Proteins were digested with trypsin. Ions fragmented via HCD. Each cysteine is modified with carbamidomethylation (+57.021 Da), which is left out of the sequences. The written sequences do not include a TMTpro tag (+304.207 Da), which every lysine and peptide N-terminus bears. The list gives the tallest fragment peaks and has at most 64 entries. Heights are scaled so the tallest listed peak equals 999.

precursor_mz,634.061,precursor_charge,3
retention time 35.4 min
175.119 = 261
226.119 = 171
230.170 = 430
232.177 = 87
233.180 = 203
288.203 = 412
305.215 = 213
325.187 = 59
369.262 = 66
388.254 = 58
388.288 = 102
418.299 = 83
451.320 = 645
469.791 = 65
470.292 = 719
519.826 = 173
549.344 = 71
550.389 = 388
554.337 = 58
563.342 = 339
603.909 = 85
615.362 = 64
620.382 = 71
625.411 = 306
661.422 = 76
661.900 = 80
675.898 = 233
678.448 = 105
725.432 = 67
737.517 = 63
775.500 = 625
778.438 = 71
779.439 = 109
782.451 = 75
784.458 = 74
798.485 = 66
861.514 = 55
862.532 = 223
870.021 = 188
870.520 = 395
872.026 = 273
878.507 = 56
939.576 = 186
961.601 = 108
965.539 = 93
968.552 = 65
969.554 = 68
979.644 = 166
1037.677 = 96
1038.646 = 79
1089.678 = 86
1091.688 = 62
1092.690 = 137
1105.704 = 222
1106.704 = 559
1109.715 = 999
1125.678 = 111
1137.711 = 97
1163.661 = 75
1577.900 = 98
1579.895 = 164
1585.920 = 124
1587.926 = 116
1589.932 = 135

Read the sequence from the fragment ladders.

The precursor has m/z 634.061 and charge 3+, which gives a neutral mass of 1899.161 Da.

y series from the C-terminal end, starting value H2O + H+ (19.018):
y1 451.320: +432.302 = K(+304.21)
y2 550.389: +99.069 = V
y3 678.448: +128.059 = Q
y4 775.500: +97.052 = P
y5 862.532: +87.032 = S
y6 961.601: +99.069 = V
y8 1163.661: +202.060 = a gap, perhaps A + M, or D + S
How far from the last y ion to MH+? 736.51 = K(+304.21) with the terminal +304.21

The b series is read from the N-terminus and starts from a proton (1.007):
b1 737.517: +736.510 = K(+304.21) with the terminal +304.21
b3 939.576: +202.059 = a gap, perhaps A + M, or D + S
b4 1038.646: +99.070 = V
b5 1125.678: +87.032 = S

Combined: K<202.059>VSPQVK. These steps give only the mass of each gap.

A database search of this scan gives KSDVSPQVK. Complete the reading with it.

SD accounts for the 202.059 gap (calc. 202.059).
Peptide mass: 1899.161 Da (calculated).

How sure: 0.99
Fragment matches:
whole tag 305.215
internal PQV 325.187
b1 2+ 369.262
y4 2+ 388.254
y1 451.320
b3 2+ 470.292
b4 2+ 519.826
y2 550.389
b5-H2O 2+ 554.337
b5 2+ 563.342
y3-NH3 661.422
b7 2+ 675.898
y3 678.448
b8 2+ 725.432
b1 737.517
y4 775.500
y5 862.532
b3 939.576
y6 961.601
b4 1038.646
b5 1125.678
y8 1163.661